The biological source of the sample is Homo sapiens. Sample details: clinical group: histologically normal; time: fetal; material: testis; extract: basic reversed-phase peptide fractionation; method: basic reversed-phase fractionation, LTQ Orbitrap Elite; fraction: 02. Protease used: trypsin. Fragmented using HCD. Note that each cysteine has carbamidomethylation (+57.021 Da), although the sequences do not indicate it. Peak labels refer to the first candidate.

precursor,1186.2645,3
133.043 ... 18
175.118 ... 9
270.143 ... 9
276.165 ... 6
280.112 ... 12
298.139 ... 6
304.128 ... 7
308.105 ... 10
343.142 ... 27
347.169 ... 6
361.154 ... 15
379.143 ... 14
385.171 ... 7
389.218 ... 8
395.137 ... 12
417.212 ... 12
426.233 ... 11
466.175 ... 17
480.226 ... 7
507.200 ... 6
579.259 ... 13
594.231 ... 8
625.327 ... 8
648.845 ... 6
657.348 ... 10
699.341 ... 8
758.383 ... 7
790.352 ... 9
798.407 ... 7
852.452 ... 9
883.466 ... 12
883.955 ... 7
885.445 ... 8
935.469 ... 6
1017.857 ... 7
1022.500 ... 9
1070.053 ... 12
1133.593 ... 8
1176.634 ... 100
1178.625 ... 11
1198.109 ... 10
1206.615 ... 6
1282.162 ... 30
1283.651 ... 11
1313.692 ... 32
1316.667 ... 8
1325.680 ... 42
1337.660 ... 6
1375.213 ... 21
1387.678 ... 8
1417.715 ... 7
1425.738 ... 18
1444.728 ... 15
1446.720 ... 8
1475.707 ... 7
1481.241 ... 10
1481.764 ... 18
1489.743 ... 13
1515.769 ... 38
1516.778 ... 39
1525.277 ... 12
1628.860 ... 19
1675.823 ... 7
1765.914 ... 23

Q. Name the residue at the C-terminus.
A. Arginine, i.e. R.

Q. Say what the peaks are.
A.
133.043 imm(C(cam))
175.118 y1
276.165 y2
280.112 int CF-CO
298.139 int PAE
308.105 int CF
343.142 b3-H2O
347.169 int FAQ
361.154 b3
379.143 int CFA
385.171 int SPAE
395.137 int SCF
426.233 int PAEK
466.175 int SCFA
507.200 int CFAQ
579.259 b5
625.327 y5
648.845 y11-NH3++
657.348 y11++
699.341 int PAEKWS
758.383 y13++
790.352 b7-H2O
852.452 y7
883.466 y15++
1133.593 y19++
1176.634 y10
1198.109 y20++
1282.162 y22++
1313.692 y11
1316.667 y23-H2O++
1325.680 y23++
1375.213 y24++
1425.738 y25++
1444.728 y12
1481.241 y26-NH3++
1515.769 y13
1516.778 y27-NH3++
1525.277 y27++
1628.860 y14
1765.914 y15

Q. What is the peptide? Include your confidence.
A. LSCFAQTVSPAEKWSVHIAMHPQVNIYSVTR, 99%

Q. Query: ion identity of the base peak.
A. m/z 1176.634 represents y10, namely the last 10 residues (PQVNIYSVTR), charge 1+.

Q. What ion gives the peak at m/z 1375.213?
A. m/z 1375.213 is due to y24++, that is, the last 24 residues (VSPAEKWSVHIAMHPQVNIYSVTR), charge 2+.

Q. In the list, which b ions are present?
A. b3 and b5.